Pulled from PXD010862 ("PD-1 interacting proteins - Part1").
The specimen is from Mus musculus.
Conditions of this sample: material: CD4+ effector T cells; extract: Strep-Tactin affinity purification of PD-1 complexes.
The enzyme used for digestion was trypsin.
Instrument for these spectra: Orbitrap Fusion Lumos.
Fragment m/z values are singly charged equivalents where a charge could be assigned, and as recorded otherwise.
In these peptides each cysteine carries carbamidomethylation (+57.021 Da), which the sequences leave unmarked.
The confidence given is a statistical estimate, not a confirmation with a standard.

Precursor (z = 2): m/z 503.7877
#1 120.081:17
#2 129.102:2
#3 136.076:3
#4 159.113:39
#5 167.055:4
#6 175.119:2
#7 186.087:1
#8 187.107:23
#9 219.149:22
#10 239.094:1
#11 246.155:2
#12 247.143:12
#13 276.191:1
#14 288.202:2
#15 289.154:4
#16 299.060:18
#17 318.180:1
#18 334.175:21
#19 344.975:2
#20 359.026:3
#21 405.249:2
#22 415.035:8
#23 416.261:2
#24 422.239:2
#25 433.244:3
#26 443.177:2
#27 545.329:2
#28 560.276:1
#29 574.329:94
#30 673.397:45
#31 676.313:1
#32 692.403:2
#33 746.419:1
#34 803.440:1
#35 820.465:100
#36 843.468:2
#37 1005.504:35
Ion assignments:
m/z 175.119: y1
m/z 288.202: y2
m/z 416.261: y3
m/z 574.329: y5
m/z 673.397: y6
m/z 820.465: y7
m/z 187.107: b2
m/z 334.175: b3
m/z 433.244: b4
m/z 803.440: y7-NH3
m/z 159.113: a2
m/z 405.249: a4
m/z 219.149: int(VF-CO)
m/z 247.143: int(VF)
m/z 318.180: int(FVA)
m/z 120.081: imm(F)
Potential peptides:
  SVFVASQLR: confident, 99%
Modifications: none | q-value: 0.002 | Taxon: Mus musculus